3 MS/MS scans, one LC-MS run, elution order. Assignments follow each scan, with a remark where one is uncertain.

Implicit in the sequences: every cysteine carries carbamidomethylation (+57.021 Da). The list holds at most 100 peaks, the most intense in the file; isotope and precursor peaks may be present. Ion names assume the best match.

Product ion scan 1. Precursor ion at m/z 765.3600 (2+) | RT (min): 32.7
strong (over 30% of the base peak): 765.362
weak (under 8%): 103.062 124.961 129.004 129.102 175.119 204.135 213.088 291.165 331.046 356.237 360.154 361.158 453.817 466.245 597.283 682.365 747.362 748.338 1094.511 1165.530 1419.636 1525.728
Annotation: none
ID: not identified

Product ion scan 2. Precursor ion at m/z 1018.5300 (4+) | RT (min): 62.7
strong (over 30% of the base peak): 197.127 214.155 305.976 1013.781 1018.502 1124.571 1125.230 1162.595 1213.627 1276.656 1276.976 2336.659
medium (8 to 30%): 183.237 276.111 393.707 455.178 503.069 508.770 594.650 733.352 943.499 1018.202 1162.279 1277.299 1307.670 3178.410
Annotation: none
ID: unknown

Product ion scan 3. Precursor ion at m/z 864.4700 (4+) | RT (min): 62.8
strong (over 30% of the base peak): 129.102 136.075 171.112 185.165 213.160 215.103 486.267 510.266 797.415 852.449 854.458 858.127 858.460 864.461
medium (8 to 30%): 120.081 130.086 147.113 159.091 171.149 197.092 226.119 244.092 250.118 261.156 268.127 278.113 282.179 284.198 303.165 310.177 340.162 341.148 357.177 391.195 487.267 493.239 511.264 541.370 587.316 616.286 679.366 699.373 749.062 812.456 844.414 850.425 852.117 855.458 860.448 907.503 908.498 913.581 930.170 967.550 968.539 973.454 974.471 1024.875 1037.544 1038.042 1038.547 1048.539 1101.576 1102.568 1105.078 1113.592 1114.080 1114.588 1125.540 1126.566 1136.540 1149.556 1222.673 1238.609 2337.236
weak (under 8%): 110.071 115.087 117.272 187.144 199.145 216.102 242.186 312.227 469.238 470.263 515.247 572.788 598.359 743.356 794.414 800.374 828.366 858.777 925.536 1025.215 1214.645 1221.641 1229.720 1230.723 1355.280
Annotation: y1 +K 147.113, y5 541.370, y8 +PFK 913.581, y11 +QST 1229.720, y22^2 1222.673, y28^3 1024.875, y29^3 +A 1048.539, b2 +IV 213.160, b3 +V 312.227, b8 797.415, b21^2 1113.592, y1-18 129.102, y1-17 130.086, y2-18 242.186, b21-17^2 1105.078, a2 185.165, int. PLA 282.179, int. DLIQ 470.263, immonium F 120.081, y28^3+i 1025.215, y11+i 1230.723
ID: IVVAGNNEDVSFSRPADLDLIQSTPFKPLALK
Probability: 90%
PTMs: none
Intensity explained: 27%
Cleavages seen: 9 of 31
From protein: Mitochondrial fission factor (MFF, Q9GZY8)
Protein's organism: Homo sapiens

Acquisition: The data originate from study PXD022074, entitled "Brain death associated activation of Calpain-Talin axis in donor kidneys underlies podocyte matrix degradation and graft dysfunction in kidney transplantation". Source species: Homo sapiens. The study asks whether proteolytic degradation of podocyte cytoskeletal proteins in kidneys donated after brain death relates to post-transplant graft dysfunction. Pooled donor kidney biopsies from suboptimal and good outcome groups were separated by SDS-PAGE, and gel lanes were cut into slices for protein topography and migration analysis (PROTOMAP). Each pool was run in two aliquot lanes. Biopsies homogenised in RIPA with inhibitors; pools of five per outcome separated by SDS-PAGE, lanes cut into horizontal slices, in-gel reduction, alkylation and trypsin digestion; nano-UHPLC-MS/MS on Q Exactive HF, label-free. Recorded for this sample: run type: fraction series; material: kidney cortex biopsy, pooled; fraction: gel slice 16. Cleavage enzyme: trypsin. Measurements were performed with Q Exactive HF as the instrument.